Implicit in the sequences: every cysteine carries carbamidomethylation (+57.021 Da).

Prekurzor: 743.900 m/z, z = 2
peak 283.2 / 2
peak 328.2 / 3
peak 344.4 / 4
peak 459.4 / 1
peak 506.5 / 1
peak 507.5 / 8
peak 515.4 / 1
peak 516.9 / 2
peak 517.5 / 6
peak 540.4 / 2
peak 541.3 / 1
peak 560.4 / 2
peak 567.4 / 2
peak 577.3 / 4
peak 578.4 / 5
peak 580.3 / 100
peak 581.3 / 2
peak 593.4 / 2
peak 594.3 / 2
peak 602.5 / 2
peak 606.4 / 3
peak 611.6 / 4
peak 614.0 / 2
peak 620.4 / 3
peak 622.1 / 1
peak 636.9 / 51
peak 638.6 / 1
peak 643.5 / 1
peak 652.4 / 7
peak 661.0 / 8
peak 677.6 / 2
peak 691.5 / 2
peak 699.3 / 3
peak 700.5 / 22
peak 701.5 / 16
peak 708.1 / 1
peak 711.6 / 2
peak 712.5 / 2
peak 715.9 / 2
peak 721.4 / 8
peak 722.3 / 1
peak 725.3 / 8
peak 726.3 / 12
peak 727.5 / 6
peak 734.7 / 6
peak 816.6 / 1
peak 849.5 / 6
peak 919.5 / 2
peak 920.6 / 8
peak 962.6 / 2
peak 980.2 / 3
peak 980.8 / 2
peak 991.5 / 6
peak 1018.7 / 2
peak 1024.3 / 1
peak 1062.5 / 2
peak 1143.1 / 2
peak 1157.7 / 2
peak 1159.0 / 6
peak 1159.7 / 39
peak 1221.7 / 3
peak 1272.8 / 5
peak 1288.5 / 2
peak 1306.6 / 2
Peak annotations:
mz,ion
344.4,y2 +YR[+6.0201]
507.5,y3 +Y
606.4,y4 +V
721.4,y5 +D
849.5,y6 +Q
920.6,y7 +A
991.5,y8 +A
1159.7,y10 +PA
580.3,y10^2
1272.8,y11 +L
636.9,y11^2
328.2,b3 +TIL
567.4,b6 +PAA
1306.6,b12
620.4,b7-H2O
962.6,b10-H2O
722.3,y5 M+1
Proposed sequence: TILPAAAQDVYYR[+6.0201] (0.99)
Modifications: a heavy SILAC label on R13
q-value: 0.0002
Species: Mus musculus
Observed mass: 1485.785 Da

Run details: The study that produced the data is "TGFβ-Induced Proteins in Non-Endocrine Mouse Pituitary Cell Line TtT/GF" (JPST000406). The sample analysed here came from Mus musculus. Protease: trypsin. Instrument = LTQ Orbitrap. Fragment masses are of low resolution, good to about 0.5 m/z.